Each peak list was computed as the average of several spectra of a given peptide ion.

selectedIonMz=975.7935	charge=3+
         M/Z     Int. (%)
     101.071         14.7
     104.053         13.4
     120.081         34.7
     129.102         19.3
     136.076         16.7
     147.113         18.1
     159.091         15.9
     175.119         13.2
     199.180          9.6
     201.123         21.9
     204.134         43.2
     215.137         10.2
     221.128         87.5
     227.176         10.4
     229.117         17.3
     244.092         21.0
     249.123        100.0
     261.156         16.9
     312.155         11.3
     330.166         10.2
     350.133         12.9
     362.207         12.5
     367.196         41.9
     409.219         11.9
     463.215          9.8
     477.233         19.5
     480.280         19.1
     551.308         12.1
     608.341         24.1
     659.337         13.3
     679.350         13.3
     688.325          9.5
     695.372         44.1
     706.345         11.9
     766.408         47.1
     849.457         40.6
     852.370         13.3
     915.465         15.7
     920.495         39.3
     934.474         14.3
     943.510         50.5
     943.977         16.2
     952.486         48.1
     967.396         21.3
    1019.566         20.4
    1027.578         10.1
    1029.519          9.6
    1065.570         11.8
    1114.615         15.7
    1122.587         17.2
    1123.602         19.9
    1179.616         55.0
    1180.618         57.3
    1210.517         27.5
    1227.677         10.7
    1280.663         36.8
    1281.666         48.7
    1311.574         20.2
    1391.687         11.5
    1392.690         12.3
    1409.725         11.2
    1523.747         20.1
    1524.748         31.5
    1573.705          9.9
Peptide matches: {"FGNM[Oxidation]SGQM[Oxidation]RTFLDQTGGLWASGALYGK": "99%"}
Modified residues: oxidation on M4 and oxidation on M8
Formula: C128H193N35O40S2
Cleavages seen: 13 of 26
From protein: NAD(P)H dehydrogenase (quinone) (wrbA, P0A8G6)
Location: 80-106
Protein's organism: Escherichia coli
Residues whose order the peaks leave open: F1-L12, D13-Q14, G22-A23
Marked peaks: 1180.618 y12 isotope, 1179.616 y12, 1281.666 y13 isotope, 952.486 y9, 766.408 y8, 695.372 y7, 204.134 y2, 367.196 y3, 1280.663 y13, 120.081 imm(F), 1524.748 y15 isotope, 608.341 y6, 1523.747 y15, 1123.602 y11 isotope, 477.233 int(TFLD), 129.102 y1-H2O, 480.280 y4, 147.113 y1, 1122.587 y11, 136.076 imm(Y), 159.091 imm(W), 101.071 imm(Q), 934.474 y9-H2O, 104.053 imm(M), 362.207 int(TFL), 1392.690 y14-NH3 isotope, 1065.570 y10, 1391.687 y14-NH3

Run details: The sample comes from Escherichia coli. How were the ions fragmented? By HCD.